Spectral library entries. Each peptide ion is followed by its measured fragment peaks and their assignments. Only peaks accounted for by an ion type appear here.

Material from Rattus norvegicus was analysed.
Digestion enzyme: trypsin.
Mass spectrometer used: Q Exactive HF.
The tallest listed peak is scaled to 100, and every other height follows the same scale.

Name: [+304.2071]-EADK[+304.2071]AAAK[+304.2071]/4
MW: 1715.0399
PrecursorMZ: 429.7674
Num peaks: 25
115.087 7 int AA-CO
143.082 5 int AA
187.071 3 int AD
305.214 28 intact tag
406.262 1 a1
434.257 18 b1
451.320 40 y1
477.298 1 a2
487.284 3 b2-H2O
504.346 2 y2-H2O
505.294 18 b2
522.357 47 y2
593.394 15 y3
619.372 1 int ADK[+304.2071]
620.321 24 b3
664.431 3 y4
1024.628 11 a4
1034.613 2 b4-H2O
1052.623 100 b4
1095.666 18 a5
1096.736 1 y5
1105.649 2 b5-H2O
1123.660 47 b5
1166.702 3 a6
1194.697 9 b6
Probability: 99%

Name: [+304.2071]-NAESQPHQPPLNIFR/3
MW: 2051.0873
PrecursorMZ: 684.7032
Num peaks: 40
110.071 11 imm H
120.081 3 imm F
175.119 5 y1
207.124 11 int PH-CO
216.098 2 int SQ
235.119 12 int PH
266.125 3 int HQ
305.214 2 intact tag
325.187 2 int PLN
363.178 6 int QPH
419.258 4 b1
422.240 2 int PPLN
490.295 8 b2
535.324 2 int PPLNI
549.315 2 y4
591.342 2 a3
619.337 17 b3
662.400 2 y5
682.394 1 int PPLNIF
688.359 6 b4-H2O
706.370 11 b4
759.452 13 y6
806.433 7 a5
816.417 7 b5-H2O
834.428 39 b5
839.478 10 y7-NH3
856.504 100 y7
967.539 8 y8-NH3
984.563 17 y8
1040.545 8 a7
1068.540 13 b7
1121.623 7 y9
1168.603 4 a8
1179.577 2 b8-NH3
1196.598 9 b8
1201.649 3 y10-NH3
1218.676 14 y10
1433.765 2 y12
1617.830 2 b12
2052.096 7 precursor
Probability: 99%

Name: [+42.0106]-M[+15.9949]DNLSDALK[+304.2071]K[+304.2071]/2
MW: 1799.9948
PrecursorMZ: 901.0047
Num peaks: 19
190.053 36 b1
305.214 22 intact tag
355.125 12 b3-CH4SO
419.123 17 b3
451.320 59 y1
468.209 12 b4-CH4SO
532.207 19 b4
741.305 6 b7-CH4SO
883.622 43 y2
892.001 9 precursor-H2O^2+
996.706 19 y3
1067.744 100 y4
1182.770 38 y5
1269.803 76 y6
1286.692 24 b9-CH4SO
1350.692 14 b9
1382.887 21 y7
1496.928 44 y8
1611.956 23 y9
Probability: 99%

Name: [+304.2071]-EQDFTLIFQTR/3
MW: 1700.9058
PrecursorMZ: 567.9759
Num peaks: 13
120.081 100 imm F
158.092 4 y1-NH3
175.119 13 y1
305.215 14 intact tag
404.225 6 y3
434.257 16 b1
551.293 27 y4
562.316 13 b2
664.377 10 y5
677.342 41 b3
777.462 4 y6
824.410 3 b4
907.447 5 b5-H2O
Probability: 99%